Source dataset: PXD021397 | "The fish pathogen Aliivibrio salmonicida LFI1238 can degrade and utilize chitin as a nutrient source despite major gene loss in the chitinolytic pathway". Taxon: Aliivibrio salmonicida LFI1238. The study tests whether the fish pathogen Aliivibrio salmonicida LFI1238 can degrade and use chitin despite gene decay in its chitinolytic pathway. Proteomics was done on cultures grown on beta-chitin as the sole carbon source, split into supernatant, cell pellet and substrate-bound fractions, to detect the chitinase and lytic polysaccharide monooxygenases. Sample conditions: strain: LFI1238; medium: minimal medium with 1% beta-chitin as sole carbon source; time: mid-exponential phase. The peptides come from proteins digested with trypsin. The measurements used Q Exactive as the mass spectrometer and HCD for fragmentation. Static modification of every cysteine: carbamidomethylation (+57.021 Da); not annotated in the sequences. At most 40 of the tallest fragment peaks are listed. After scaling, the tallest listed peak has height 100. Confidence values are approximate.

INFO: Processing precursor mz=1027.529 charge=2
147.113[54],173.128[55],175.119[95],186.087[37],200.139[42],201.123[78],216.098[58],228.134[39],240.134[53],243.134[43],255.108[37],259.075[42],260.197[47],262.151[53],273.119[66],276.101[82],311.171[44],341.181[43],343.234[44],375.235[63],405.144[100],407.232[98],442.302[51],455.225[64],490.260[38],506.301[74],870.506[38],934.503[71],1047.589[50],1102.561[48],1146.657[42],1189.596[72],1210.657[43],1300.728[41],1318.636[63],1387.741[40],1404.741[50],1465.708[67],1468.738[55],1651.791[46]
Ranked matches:
  LSQGSIEEYLNSNIVM[Oxidation]LK, probability 99%
Mods: oxidation on M16 | Theoretical neutral mass: 2053.0402 Da | Share of listed intensity explained: 48% | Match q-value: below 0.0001 | Neutral mass: 2053.043 Da | Order not shown by the fragments: L1-S2, Q3-I6, N11-I14
Fragment annotation:
147.113[54] "y1",173.128[55] "a2",175.119[95] "?",186.087[37] "?",200.139[42] "?",201.123[78] "b2",216.098[58] "?",228.134[39] "?",240.134[53] "?",243.134[43] "?",255.108[37] "SQG-18 internal",259.075[42] "?",260.197[47] "y2",262.151[53] "?",273.119[66] "SQG internal",276.101[82] "?",311.171[44] "b3-18",341.181[43] "?",343.234[44] "y3-64",375.235[63] "?",405.144[100] "?",407.232[98] "y3",442.302[51] "y4-64",455.225[64] "b5-18",490.260[38] "?",506.301[74] "y4",870.506[38] "y8-64",934.503[71] "y8",1047.589[50] "y9",1102.561[48] "?",1146.657[42] "y10-64",1189.596[72] "?",1210.657[43] "y10",1300.728[41] "?",1318.636[63] "?",1387.741[40] "?",1404.741[50] "y12-64",1465.708[67] "?",1468.738[55] "y12",1651.791[46] "?"